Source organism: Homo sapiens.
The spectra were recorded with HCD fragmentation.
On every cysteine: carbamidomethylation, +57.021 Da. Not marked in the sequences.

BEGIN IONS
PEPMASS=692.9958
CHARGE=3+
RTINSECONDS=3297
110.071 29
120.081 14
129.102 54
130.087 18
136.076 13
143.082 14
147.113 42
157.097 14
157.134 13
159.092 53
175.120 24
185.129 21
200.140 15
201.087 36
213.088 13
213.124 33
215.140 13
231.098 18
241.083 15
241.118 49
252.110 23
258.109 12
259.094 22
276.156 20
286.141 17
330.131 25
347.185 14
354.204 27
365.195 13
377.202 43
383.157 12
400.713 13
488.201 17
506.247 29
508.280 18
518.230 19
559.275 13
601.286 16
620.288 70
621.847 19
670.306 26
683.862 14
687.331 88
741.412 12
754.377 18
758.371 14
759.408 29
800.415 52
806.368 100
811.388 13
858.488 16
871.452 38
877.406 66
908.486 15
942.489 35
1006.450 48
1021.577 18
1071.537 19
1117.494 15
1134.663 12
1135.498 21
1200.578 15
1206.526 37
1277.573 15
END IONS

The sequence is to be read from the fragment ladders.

Taking the precursor at m/z 692.9958 with its charge of 3+, we get a neutral mass of 2075.966 Da.

y fragments, read from the C-terminus, starting with one water and one proton (19.018):
y1 147.113: +128.095 = K
y2 276.156: +129.043 = E
y3 377.202: +101.046 = T
y4 506.247: +129.045 = E
y5 620.288: +114.041 = N
y6 806.368: +186.080 = W
y7 877.406: +71.038 = A
y8 1006.450: +129.044 = E
y9 1135.498: +129.048 = E
y10 1206.526: +71.028 = A
y11 1277.573: +71.047 = A
Final y -> MH+: 799.40 = a gap of unknown composition

The b ladder begins at 1.007 (a proton) and is read from the N-terminus:
b2 200.140: +199.133 = perhaps A + K (order unknown)
b? 559.275: +359.135 = a gap of unknown composition
b? 687.331: +128.056 = Q
b? 800.415: +113.084 = L/I
b? 871.452: +71.037 = A
b? 942.489: +71.037 = A
b? 1071.537: +129.048 = E
b? 1200.578: +129.041 = E

So far the sequence reads [199.133][359.135]QLAAEEAWNETEK, with masses in place of the unread parts. L is written for L/I.

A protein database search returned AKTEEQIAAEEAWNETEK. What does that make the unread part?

The gap of 199.133 is AK, calculated 199.132.
The gap of 359.135 is TEE, calculated 359.133.
Peptide mass: 2075.965 Da (calculated).

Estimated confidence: 0.99
Fragment ions: 129.10: y1-H2O, 130.09: y1-NH3, 143.08: internal AA, 147.11: y1, 157.13: internal IA-CO, 159.09: W immonium, 185.13: internal IA, 200.14: b2, 201.09: internal AE, 213.09: internal TE-H2O, 231.10: internal TE, 241.08: internal EE-H2O, 258.11: internal EQ, 259.09: internal EE, 276.16: y2, 330.13: internal AEE, 377.20: y3, 400.71: b7++, 488.20: internal TEEQ, 506.25: y4, 559.28: b5, 620.29: y5, 670.31: b6-NH3, 687.33: b6, 800.42: b7, 806.37: y6, 871.45: b8, 877.41: y7, 942.49: b9, 1006.45: y8, 1071.54: b10, 1117.49: y9-H2O, 1135.50: y9, 1200.58: b11, 1206.53: y10, 1277.57: y11